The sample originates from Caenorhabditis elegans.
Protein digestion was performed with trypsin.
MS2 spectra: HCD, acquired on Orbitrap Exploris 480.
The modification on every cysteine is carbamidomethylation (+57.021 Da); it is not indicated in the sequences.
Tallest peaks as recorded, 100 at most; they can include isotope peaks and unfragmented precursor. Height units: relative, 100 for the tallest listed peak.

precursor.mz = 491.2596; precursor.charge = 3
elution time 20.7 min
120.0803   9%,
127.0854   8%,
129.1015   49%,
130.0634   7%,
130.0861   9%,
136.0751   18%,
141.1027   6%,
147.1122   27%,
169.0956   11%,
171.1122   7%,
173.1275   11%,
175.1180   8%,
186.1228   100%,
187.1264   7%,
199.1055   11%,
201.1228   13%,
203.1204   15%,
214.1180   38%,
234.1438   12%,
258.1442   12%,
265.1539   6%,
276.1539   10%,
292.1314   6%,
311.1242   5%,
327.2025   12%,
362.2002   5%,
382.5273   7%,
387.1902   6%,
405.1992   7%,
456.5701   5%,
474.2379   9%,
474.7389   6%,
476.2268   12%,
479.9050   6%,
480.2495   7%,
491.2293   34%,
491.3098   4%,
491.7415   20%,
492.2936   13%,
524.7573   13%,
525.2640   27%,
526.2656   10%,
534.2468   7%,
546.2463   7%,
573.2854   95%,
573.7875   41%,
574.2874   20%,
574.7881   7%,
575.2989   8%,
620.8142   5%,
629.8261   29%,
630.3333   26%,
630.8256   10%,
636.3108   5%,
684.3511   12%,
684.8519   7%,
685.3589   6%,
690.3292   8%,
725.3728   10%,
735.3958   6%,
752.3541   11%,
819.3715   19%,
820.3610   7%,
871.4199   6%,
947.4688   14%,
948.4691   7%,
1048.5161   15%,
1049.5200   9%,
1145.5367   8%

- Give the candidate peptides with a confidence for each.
  NVLPTKEDVAEEK - 99%

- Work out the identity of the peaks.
  a2 = 186.12 | y10++ = 573.29 | y1-H2O = 129.10 | y10++ iso1 = 573.79 | b2 = 214.12 | y11++ = 629.83 | y1 = 147.11 | y11++ iso1 = 630.33 | y10++ iso2 = 574.29 | y7 = 819.37 | y9 = 1048.52 | y8 = 947.47 | y9++ = 524.76 | b3 = 327.20 | y4 = 476.23 | y2-H2O = 258.14 | PT internal = 199.11 | y2 = 276.15 | y8++ = 474.24 | y9 iso1 = 1049.52 | y1-NH3 = 130.09 | y6 = 690.33 | y5 = 575.30 | y8 iso1 = 948.47 | y10++ iso3 = 574.79 | y3 = 405.20 | a2 iso1 = 187.13 | y10+++ = 382.53 | VA internal = 171.11 | y3-H2O = 387.19 | y8++ iso1 = 474.74 | y11-H2O++ = 620.81